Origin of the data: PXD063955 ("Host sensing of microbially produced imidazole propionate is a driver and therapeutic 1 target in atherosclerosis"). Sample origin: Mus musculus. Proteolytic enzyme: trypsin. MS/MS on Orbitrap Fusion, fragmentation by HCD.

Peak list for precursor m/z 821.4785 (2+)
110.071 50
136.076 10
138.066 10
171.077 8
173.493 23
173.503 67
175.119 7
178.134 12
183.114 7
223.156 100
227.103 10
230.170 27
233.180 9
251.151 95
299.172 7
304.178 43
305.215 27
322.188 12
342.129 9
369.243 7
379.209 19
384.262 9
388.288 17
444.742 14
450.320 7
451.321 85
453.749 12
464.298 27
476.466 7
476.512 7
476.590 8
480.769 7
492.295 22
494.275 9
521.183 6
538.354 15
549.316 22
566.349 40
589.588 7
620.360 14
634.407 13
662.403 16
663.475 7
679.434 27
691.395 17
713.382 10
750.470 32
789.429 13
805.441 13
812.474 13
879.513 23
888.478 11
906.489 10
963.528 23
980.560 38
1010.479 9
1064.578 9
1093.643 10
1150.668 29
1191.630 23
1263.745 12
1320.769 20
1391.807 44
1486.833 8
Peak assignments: y1 +K[TMTpro] (451.321), y2 +D (566.349), y3 +I (679.434), y4 +A (750.470), y5 +E (879.513), y6 +T (980.560), y7 +L (1093.643), y8 +G (1150.668), y9 +L (1263.745), y10 +G (1320.769), y11 +A (1391.807), b2 +HL (251.151), b3 +A (322.188), b4 +G (379.209), b5 +L (492.295), b6 +G (549.316), b7 +L (662.403), b10 +TEA (963.528), b12 +ID (1191.630), b3-18 (304.178), a2 (223.156), a5 (464.298), a7 (634.407), precursor-18(2+) (812.474), internal AGLG (299.172), imm H (110.071), intact tag (305.215)
Likeliest peptide: HLAGLGLTEAIDK[TMTpro]
Conf.: 0.99
Molecular formula: C67[13C]7H125N17[15N]2O22
Error: +0.1 ppm
Bonds covered: 11 of 12
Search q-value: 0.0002
Protein match: Serpin H1 (Serpinh1, P19324)
Position in protein: 319-331